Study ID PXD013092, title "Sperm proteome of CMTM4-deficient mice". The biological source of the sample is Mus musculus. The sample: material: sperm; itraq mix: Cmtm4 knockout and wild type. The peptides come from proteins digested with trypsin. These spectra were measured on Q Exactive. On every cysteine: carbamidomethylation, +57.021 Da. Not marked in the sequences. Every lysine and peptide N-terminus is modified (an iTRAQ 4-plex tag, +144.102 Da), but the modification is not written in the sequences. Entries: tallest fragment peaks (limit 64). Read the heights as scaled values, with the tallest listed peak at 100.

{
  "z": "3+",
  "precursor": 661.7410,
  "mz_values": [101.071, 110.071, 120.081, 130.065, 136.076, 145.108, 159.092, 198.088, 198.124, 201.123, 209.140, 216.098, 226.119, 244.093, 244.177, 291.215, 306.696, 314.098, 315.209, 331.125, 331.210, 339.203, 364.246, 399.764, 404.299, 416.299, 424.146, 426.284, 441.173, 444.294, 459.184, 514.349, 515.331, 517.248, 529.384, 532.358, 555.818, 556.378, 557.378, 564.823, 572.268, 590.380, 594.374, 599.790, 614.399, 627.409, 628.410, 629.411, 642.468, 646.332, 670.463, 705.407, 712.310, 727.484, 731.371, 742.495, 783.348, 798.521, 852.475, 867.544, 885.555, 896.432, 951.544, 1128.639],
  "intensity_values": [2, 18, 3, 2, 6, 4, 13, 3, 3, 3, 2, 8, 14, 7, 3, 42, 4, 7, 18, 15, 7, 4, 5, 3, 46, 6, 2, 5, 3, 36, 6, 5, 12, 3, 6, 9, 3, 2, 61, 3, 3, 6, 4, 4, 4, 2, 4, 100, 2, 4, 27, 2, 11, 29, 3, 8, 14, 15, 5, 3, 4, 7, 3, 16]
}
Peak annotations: 291.215 y1, 404.299 y2, 532.358 y3, 629.411 y4, 315.209 y4(2+), 742.495 y5, 244.177 b1, 331.210 b2, 444.294 b3, 557.378 b4, 670.463 b5, 727.484 b6, 798.521 b7, 885.555 b8, 1128.639 b10, 514.349 y3-18, 515.331 y3-17, 306.696 y4-17(2+), 705.407 y12-17(2+), 426.284 b3-18, 867.544 b8-18, 416.299 a3, 529.384 a4, 642.468 a5, 198.088 internal-SQ-18, 198.124 internal-PQ-28, 201.123 internal-SI, 216.098 internal-SQ, 226.119 internal-PQ, 244.093 internal-QD, 331.125 internal-SQD, 339.203 internal-IPQ, 101.071 Q immonium, 145.108 whole tag
Best candidate: VSILIGASQDLIPQLK [confident]
Modified residues: only the fixed ones
Molecular formula: C85[13C]6H159N21[15N]2O25
Error: -0.4 ppm
Bonds covered: 14 of 15
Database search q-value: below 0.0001
Species: Mus musculus
Observed mass: 1982.201 Da
Stretches of unproven order: Q9-D10